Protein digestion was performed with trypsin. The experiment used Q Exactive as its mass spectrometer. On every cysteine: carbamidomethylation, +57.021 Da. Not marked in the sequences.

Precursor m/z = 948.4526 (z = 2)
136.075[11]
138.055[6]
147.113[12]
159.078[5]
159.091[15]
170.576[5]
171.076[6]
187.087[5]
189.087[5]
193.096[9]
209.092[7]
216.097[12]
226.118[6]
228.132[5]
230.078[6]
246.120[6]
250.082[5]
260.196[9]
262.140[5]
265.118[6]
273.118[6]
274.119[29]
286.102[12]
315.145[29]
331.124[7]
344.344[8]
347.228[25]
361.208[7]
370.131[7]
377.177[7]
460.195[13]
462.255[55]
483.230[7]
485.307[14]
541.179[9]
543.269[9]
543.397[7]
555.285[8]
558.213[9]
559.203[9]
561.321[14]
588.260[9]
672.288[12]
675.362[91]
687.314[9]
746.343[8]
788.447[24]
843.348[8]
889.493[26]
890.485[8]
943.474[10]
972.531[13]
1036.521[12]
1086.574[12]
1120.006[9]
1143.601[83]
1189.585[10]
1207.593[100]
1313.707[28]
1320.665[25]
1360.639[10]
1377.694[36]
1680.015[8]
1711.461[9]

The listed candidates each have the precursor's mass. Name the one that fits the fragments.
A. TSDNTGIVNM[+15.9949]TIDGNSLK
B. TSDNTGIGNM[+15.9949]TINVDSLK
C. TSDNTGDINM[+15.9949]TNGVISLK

Select B (TSDNTGIGNM[+15.9949]TINVDSLK).

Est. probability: 0.99
What each peak is: y1 (147.113), b2-H2O (171.076), b2 (189.087), int NT (216.097), int IN (228.132), int DN (230.078), y2 (260.196), int NTG (273.118), b3-H2O (286.102), int DNT (331.124), y3 (347.228), y4 (462.255), b6-H2O (558.213), b6-NH3 (559.203), y5 (561.321), b7-NH3 (672.288), y6 (675.362), y7 (788.447), b9-NH3 (843.348), y8 (889.493), y9-CH4SO (972.531), y9 (1036.521), y10-CH4SO (1086.574), y11-CH4SO (1143.601), y11-H2O (1189.585), y11 (1207.593), y13-CH4SO (1313.707), y12 (1320.665), y13 (1377.694)